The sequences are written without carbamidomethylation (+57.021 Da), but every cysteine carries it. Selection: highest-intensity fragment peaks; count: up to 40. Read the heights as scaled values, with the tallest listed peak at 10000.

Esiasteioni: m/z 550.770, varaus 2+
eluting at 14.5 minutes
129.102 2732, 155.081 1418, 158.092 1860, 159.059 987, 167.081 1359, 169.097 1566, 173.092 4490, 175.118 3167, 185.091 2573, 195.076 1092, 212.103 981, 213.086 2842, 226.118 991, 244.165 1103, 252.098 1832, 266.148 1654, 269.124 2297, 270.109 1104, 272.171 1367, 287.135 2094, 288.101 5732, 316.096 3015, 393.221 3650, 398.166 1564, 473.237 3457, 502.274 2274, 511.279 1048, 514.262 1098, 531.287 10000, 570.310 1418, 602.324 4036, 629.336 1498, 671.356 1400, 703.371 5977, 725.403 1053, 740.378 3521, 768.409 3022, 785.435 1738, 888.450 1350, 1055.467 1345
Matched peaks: 175.118 (y1 +R); 531.287 (y5); 266.148 (y5^2); 602.324 (y6 +A); 703.371 (y7 +T); 888.450 (y9 +GQ); 473.237 (y10^2 +G); 213.086 (b2 +(+26.02)-EG); 270.109 (b3 +G); 398.166 (b4 +Q); 158.092 (y1-NH3); 514.262 (y5-NH3); 195.076 (b2-H2O); 252.098 (b3-H2O); 185.091 (a2); 155.081 (internal-TA-H2O); 169.097 (internal-AP); 173.092 (internal-TA); 269.124 (internal-GQT-H2O); 287.135 (internal-GQT)
Putative IDs:
- (+26.02)-EGGQTAPASTR: 85%
Modified residues: an acetaldehyde adduct on the N-terminus | Calculated monoisotopic mass: 1099.5258 Da | Matched intensity: 58% | Bonds covered: 7 of 10 | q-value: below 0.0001 | Observed mass: 1099.525 Da | Residues whose order the peaks leave open: P7-T10

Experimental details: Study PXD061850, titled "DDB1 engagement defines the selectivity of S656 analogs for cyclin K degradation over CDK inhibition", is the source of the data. Sample source (organism): Homo sapiens. The study characterises S656, a molecular glue degrader that drives CRL4-dependent degradation of cyclin K, found in a phenotypic screen of primary acute myeloid leukemia specimens. Whole-proteome mass spectrometry compared OCI-AML5 cells treated for 5 hours with 8 µM S656 or DMSO vehicle in biological triplicate. The sample: strain: OCI-AML5; material: cells. Proteins were cut into peptides with trypsin. Precursors were fragmented using HCD; instrument: Q Exactive HF.